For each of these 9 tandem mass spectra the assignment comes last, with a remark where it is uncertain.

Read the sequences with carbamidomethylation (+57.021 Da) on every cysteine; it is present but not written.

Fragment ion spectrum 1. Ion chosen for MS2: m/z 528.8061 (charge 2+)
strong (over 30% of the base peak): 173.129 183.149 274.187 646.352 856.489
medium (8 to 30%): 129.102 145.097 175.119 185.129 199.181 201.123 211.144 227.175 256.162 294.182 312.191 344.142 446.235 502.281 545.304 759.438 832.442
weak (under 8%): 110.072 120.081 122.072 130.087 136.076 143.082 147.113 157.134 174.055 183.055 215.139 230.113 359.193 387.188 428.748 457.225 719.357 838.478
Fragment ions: 175.119 [y1 +R]; 274.187 [y2 +V]; 446.235 [y4 +GD]; 545.304 [y5 +V]; 646.352 [y6 +T]; 759.438 [y7 +I]; 856.489 [y8 +P]; 428.748 [y8++]; 201.123 [b2 +SL]; 838.478 [y8-H2O]; 173.129 [a2]; 183.149 [LP-CO internal]; 211.144 [LP internal]; 215.139 [IT internal]; 294.182 [PIT-H2O internal]; 312.191 [PIT internal]
Peptide call: SLPITVGDVR [99%]
Modifications: none
Bond coverage: 7 of 9
Order not shown by the fragments: S1-L2, G7-D8

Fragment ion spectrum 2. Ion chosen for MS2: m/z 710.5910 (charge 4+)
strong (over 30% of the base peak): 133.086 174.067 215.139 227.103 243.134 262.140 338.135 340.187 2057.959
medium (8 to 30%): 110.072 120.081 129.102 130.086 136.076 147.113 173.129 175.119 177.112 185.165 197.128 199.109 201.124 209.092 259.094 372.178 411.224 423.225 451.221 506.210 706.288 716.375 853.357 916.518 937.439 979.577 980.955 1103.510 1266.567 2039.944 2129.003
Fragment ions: 147.113 [y1 +K]; 262.140 [y2 +D]; 506.210 [y4 +ED]; 706.288 [y6 +AE]; 853.357 [y7 +F]; 1103.510 [y9 +HL]; 1266.567 [y10 +Y]; 980.955 [y16++]; 2057.959 [y17 +P]; 2129.003 [y18 +A]; 243.134 [b2 +LE]; 372.178 [b3 +E]; 129.102 [y1-H2O]; 130.086 [y1-NH3]; 2039.944 [y17-H2O]; 451.221 [b4-H2O]; 215.139 [a2]; 199.109 [EP-CO internal]; 209.092 [EP-H2O internal]; 227.103 [EP internal]; 259.094 [EE internal]; 340.187 [PEL internal]; 411.224 [PELA internal]; 110.072 [H immonium]; 120.081 [F immonium]; 136.076 [Y immonium]
Peptide call: LEEPELAPSTQLQHYHLFAEEDDK [99%]
Modifications: none
Bond coverage: 12 of 23
Order not shown by the fragments: L1-E2, P4-L6, S9-H14, H16-L17, A19-E20, E21-D22

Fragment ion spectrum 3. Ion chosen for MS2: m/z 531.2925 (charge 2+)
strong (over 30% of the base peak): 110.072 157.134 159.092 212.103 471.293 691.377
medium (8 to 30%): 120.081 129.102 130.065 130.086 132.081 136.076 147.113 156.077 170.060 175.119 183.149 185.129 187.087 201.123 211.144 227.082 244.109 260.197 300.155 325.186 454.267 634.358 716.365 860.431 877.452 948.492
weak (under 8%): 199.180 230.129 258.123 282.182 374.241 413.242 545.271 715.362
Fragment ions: none
Peptide call: unknown

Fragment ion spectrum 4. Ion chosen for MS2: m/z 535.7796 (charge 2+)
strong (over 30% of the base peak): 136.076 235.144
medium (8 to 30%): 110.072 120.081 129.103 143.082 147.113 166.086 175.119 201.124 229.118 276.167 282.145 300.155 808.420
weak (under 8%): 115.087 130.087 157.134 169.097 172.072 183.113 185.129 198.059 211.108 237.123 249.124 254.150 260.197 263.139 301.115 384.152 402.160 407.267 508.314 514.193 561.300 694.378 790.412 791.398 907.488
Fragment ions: 147.113 [y1 +K]; 260.197 [y2 +L]; 407.267 [y3 +F]; 508.314 [y4 +T]; 694.378 [y6 +GE]; 808.420 [y7 +N]; 907.488 [y8 +V]; 263.139 [b2 +YV]; 129.103 [y1-H2O]; 130.087 [y1-NH3]; 790.412 [y7-H2O]; 791.398 [y7-NH3]; 235.144 [a2]; 172.072 [NG internal]; 249.124 [TF internal]; 301.115 [NGE internal]; 402.160 [NGET internal]; 120.081 [F immonium]; 136.076 [Y immonium]
Peptide call: YVNGETFLK [98%]
Modifications: none
Bond coverage: 7 of 8
Order not shown by the fragments: G4-E5

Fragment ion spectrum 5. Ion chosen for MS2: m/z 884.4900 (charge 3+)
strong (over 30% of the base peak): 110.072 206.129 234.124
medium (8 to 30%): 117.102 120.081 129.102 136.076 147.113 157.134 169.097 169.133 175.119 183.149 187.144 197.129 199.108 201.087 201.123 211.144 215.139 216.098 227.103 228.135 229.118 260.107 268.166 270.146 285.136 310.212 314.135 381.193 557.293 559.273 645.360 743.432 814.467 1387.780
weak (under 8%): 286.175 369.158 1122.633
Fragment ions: none
Peptide call: unidentified

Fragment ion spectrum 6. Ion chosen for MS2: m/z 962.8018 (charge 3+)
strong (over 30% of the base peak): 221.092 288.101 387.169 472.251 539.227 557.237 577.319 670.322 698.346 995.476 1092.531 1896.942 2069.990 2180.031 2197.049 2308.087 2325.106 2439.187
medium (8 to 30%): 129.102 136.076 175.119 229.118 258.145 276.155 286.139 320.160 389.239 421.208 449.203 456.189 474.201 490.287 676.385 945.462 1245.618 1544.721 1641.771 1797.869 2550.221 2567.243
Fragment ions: 175.119 [y1 +R]; 472.251 [y4 +PAE]; 698.346 [y6 +PE]; 995.476 [y9 +PAE]; 1092.531 [y10 +P]; 1544.721 [y14]; 1641.771 [y15 +P]; 1797.869 [y16 +R]; 1896.942 [y17 +V]; 2197.049 [y20 +QGD]; 2325.106 [y21 +Q]; 2567.243 [y23 +EL]; 221.092 [b2 +YG]; 320.160 [b3 +V]; 449.203 [b4 +E]; 1245.618 [b11]; 2180.031 [y20-NH3]; 2308.087 [y21-NH3]; 2550.221 [y23-NH3]; 421.208 [a4]; 229.118 [VE internal]; 286.139 [GVE internal]; 136.076 [Y immonium]
Peptide call: YGVELQQGDVRPPPEEPPAEPEPAER [99%]
Modifications: none
Bond coverage: 14 of 25
Order not shown by the fragments: Y1-G2, Q7-D9, P13-E16, P18-E20, P21-E22, P23-E25

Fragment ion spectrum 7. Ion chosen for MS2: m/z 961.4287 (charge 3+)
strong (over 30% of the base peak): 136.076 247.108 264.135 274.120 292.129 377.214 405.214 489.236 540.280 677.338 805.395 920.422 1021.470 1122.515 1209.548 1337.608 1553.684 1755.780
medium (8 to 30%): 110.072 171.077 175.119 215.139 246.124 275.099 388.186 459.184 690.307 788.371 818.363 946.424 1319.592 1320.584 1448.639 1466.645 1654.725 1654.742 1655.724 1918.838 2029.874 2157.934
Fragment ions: 175.119 [y1 +R]; 377.214 [y3 +TT]; 540.280 [y4 +Y]; 677.338 [y5 +H]; 805.395 [y6 +Q]; 920.422 [y7 +D]; 1021.470 [y8 +T]; 1122.515 [y9 +T]; 1209.548 [y10 +S]; 1337.608 [y11 +Q]; 1466.645 [y12 +E]; 1553.684 [y13 +S]; 1654.725 [y14 +T]; 1755.780 [y15 +T]; 1918.838 [y16 +Y]; 292.129 [b2 +QY]; 405.214 [b3 +L]; 788.371 [y6-NH3]; 1319.592 [y11-H2O]; 1320.584 [y11-NH3]; 1448.639 [y12-H2O]; 2029.874 [y17-NH3]; 2157.934 [y18-NH3]; 274.120 [b2-H2O]; 388.186 [b3-NH3]; 489.236 [b4-NH3]; 690.307 [b6-H2O]; 818.363 [b7-H2O]; 946.424 [b8-H2O]; 1655.724 [b14-H2O]; 264.135 [a2]; 215.139 [LT internal]; 459.184 [SDQQ internal]; 110.072 [H immonium]; 136.076 [Y immonium]
Peptide call: QYLTSDQQYTTSEQSTTDQHYTTR [99%]
Modifications: none
Bond coverage: 17 of 23
Order not shown by the fragments: Q1-Y2, T4-Q8

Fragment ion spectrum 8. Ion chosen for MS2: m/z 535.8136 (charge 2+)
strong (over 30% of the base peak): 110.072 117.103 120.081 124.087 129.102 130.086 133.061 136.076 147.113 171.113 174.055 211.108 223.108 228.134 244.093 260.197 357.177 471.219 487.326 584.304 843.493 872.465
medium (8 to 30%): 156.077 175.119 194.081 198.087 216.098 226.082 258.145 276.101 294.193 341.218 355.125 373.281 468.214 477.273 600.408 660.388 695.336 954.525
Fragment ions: 147.113 [y1 +K]; 260.197 [y2 +L]; 373.281 [y3 +L]; 487.326 [y4 +N]; 600.408 [y5 +L]; 843.493 [y7 +NE]; 228.134 [b2 +VQ]; 471.219 [b4 +NE]; 584.304 [b5 +L]; 129.102 [y1-H2O]; 130.086 [y1-NH3]; 954.525 [y8-NH3]; 477.273 [y8-H2O++]; 211.108 [b2-NH3]; 341.218 [LNL internal]; 357.177 [NEL internal]
Peptide call: VQNELNLLK [98%]
Modifications: none
Bond coverage: 6 of 8
Order not shown by the fragments: V1-Q2, N3-E4

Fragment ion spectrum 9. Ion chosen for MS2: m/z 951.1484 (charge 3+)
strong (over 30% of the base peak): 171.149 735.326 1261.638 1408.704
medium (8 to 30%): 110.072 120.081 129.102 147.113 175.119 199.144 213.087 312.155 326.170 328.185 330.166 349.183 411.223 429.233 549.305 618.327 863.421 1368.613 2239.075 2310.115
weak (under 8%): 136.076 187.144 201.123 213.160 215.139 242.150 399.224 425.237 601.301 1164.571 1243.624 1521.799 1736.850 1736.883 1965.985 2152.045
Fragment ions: 175.119 [y1 +R]; 349.183 [y3 +SS]; 735.326 [y7]; 863.421 [y8 +K]; 1261.638 [y12]; 1408.704 [y13 +F]; 1521.799 [y14 +L]; 1736.883 [y16 +SQ]; 1965.985 [y19 +SAA]; 2152.045 [y21 +AD]; 2239.075 [y22 +S]; 2310.115 [y23 +A]; 199.144 [b2 +VV]; 328.185 [b3 +E]; 429.233 [b4 +T]; 1243.624 [y12-H2O]; 411.223 [b4-H2O]; 171.149 [a2]; 187.144 [TL-CO internal]; 201.123 [SI internal]; 215.139 [TL internal]; 242.150 [QL internal]; 312.155 [VET-H2O internal]; 330.166 [VET internal]; 399.224 [PTSI internal]; 120.081 [F immonium]
Peptide call: VVETLASADSAASQLFPTSIKPSSDSSR [99%]
Modifications: none
Bond coverage: 15 of 27
Order not shown by the fragments: A8-D9, S10-A12, S13-Q14, P17-I20, P22-D25

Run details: The study covers Spodoptera frugiperda and Trichoplusia ni. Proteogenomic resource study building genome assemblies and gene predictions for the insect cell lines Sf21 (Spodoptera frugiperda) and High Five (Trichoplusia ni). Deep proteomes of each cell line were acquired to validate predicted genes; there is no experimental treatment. The protease here was trypsin. Note that fragments of known charge are reported as if singly charged.